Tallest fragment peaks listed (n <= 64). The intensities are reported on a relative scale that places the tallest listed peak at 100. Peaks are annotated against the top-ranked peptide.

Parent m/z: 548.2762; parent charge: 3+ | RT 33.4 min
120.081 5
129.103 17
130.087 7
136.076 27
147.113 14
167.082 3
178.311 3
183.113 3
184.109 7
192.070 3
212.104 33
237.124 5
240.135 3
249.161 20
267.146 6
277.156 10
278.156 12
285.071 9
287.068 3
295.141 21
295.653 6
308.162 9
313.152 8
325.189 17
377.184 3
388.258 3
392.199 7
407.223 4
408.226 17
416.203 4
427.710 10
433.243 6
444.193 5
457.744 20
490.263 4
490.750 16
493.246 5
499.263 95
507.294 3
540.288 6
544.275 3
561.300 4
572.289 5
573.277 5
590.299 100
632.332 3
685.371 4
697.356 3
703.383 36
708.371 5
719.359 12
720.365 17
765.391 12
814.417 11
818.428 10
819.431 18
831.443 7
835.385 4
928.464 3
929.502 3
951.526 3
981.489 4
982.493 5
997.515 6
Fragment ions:
mz,ion
120.081,F immonium
129.103,y1-18
130.087,y1-17
136.076,Y immonium
147.113,y1
240.135,b2-18
433.243,y4
544.275,y5-17
561.300,y5
697.356,b6-18
708.371,y6
765.391,y7
928.464,y8
Best hit: EKNELTYGFQSAQK, 0.90
Modifications: none
Formula: C72H111N19O25
Calculated mass: 1641.7999 Da
Bonds covered: 6 of 13
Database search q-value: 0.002
Measured neutral mass: 1641.807 Da
Residues the ladder does not order: E1-T6, S11-Q13

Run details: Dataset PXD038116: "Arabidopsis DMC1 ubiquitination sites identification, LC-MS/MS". Sample conditions: organism: Arabidopsis thaliana; material: recombinant DMC1 protein purified from Escherichia coli; treatment: in vitro ubiquitination assay. The proteins were cleaved with trypsin. Note that the instrument was Orbitrap Fusion Lumos.